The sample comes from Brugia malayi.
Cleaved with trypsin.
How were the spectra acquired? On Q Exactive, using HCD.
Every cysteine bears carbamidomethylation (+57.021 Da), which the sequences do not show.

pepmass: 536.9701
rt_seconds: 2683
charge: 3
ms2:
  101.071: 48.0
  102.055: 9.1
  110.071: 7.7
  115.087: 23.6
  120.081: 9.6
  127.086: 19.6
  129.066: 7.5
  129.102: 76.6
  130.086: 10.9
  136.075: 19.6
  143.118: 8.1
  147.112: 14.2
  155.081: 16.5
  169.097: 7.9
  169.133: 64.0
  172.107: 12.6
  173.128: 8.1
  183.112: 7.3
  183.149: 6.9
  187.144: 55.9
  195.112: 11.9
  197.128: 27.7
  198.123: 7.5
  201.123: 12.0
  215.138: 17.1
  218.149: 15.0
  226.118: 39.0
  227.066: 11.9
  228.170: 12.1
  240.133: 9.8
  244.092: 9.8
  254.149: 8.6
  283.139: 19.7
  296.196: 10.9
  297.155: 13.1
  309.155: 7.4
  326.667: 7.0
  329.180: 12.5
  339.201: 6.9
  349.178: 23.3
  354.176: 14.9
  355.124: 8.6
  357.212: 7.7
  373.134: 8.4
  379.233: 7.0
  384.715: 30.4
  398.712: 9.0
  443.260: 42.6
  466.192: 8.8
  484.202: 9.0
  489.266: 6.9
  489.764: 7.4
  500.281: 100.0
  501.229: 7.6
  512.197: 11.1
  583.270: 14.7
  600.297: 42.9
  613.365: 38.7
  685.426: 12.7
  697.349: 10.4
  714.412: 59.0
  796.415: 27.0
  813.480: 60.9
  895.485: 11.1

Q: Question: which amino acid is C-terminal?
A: Lysine (K).

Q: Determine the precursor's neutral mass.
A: Mass (neutral) 1607.888 Da, computed as (m/z − 1.00728) × 3.

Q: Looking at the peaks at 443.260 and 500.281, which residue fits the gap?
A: The gap comes to 57.021. The residue that fits is glycine (G), residue mass 57.021.

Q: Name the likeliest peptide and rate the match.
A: VKEDQPVVTLGPQAK
Assignment confidence: high

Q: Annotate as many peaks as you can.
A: 147.112 y1; 218.149 y2; 443.260 y4; 500.281 y5; 613.365 y6; 714.412 y7; 813.480 y8; 228.170 b2; 357.212 b3; 600.297 b5; 697.349 b6; 349.178 b6++; 796.415 b7; 398.712 b7++; 895.485 b8; 129.102 y1-H2O; 130.086 y1-NH3; 201.123 y2-NH3; 329.180 y3-NH3; 339.201 b3-H2O; 583.270 b5-NH3; 489.764 b9-H2O++; 127.086 internal GP-CO; 155.081 internal GP; 169.133 internal PV-CO; 187.144 internal TL-CO; 197.128 internal PV; 198.123 internal QP-CO; 215.138 internal TL; 226.118 internal QP; 244.092 internal DQ; 283.139 internal GPQ; 296.196 internal PVV; 297.155 internal PQA; 354.176 internal GPQA; 355.124 internal EDQ-H2O; 373.134 internal EDQ; 501.229 internal KEDQ; 101.071 Q immonium; 102.055 E immonium

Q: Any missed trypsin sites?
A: 1, on the C-terminal side of K2.

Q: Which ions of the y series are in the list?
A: y1, y2, y4, y5, y6, y7 and y8.